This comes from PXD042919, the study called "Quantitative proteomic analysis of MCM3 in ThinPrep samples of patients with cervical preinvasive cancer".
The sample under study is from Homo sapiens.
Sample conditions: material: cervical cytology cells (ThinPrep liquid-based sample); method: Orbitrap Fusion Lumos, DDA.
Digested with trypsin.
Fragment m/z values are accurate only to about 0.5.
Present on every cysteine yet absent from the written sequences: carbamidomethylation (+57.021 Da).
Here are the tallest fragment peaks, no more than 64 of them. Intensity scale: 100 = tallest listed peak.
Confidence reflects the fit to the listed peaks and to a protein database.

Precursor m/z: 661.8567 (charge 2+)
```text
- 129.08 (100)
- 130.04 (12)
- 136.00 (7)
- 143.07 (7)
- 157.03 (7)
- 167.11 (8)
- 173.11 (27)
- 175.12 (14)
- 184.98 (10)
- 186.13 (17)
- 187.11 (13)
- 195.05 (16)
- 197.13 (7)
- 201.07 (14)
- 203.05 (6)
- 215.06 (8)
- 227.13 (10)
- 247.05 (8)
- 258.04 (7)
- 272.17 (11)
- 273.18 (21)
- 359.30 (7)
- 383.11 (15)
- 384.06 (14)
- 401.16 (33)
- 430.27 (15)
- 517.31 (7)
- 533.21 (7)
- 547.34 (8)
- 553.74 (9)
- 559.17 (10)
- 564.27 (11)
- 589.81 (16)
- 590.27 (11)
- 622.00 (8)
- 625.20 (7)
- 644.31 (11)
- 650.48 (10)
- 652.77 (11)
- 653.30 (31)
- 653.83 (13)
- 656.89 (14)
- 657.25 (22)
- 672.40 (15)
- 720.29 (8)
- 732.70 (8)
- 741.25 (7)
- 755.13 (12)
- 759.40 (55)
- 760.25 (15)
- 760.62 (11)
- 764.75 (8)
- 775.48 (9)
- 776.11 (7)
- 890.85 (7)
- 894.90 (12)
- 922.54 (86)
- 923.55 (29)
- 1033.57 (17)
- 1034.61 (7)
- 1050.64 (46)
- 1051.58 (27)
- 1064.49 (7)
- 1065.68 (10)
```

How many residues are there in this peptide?
It has 12 residues.

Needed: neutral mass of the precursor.
1321.699 Da, found by subtracting 1.00728 from the m/z and multiplying the difference by 2.

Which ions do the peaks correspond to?
922.54 = y8 | 759.40 = y7 | 1050.64 = y9 | 401.16 = b4 | 653.30 = parent-18^2 | 923.55 = y8+i | 1051.58 = y9+i | 273.18 = b3 | 1033.57 = y9-17 | 589.81 = y10^2 | 672.40 = y6 | 760.25 = y7+i | 430.27 = y4 | 383.11 = b4-18 | 175.12 = y1 | 564.27 = b5 | 559.17 = y5 | 547.34 = b5-17 | 1034.61 = y9-17+i | 157.03 = y1-18 | 359.30 = y3 | 136.00 = Imm-Y

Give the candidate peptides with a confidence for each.
SGKQYSIEAALR [0.99]

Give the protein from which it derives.
Envoplakin (EVPL, Q92817), residues 1743 to 1754.

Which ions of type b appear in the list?
b3, b4 and b5.

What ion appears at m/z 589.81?
m/z: 589.81 | Ion: y10^2 | Description: the last 10 residues (KQYSIEAALR), charge 2+